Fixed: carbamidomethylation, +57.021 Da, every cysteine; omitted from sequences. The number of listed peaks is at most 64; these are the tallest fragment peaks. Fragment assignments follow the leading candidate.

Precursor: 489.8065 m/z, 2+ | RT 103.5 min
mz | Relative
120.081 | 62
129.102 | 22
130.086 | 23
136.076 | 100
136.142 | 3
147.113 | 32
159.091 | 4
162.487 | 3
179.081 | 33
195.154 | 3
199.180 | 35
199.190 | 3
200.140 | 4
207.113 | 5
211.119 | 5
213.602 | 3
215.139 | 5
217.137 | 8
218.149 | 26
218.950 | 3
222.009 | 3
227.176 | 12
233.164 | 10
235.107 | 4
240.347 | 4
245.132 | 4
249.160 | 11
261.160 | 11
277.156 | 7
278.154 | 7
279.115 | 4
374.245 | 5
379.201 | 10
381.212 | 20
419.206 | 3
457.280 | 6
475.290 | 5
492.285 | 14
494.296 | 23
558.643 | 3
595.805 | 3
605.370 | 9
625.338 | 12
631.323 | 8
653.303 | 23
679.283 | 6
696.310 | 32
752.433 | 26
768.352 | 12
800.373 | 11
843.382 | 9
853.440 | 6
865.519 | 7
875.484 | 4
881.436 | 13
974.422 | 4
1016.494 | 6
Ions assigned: 147.11 = y1 +K, 278.15 = y2 +M, 379.20 = y3 +T, 492.29 = y4 +L, 605.37 = y5 +I, 752.43 = y6 +F, 865.52 = y7 +L, 227.18 = b2 +LL, 374.25 = b3 +F, 129.10 = y1-H2O, 130.09 = y1-NH3, 199.18 = a2, 475.29 = FILT internal, 120.08 = imm F
Plausible peptides:
1) LLFILTMK: 99%
Modified residues: none | Elemental formula: C48H83N9O10S | Error: +0.1 ppm | Backbone bonds with an ion: 7 of 7 | Protein match: RING-type E3 ubiquitin transferase (LOC113492044, A0A7E5VA21) | Residues: 169-176 | Precursor neutral mass: 977.598 Da

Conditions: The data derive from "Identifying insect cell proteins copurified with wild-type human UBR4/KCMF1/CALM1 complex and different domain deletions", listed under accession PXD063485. The sample was sourced from Trichoplusia ni. Experimental condition: strain: High Five cells; material: purified recombinant human UBR4/KCMF1/CALM1 complex with copurified insect proteins; extract: HisTrap affinity and size-exclusion purification. Digestion enzyme: trypsin. Instrument: Orbitrap Exploris 480; fragmentation: HCD.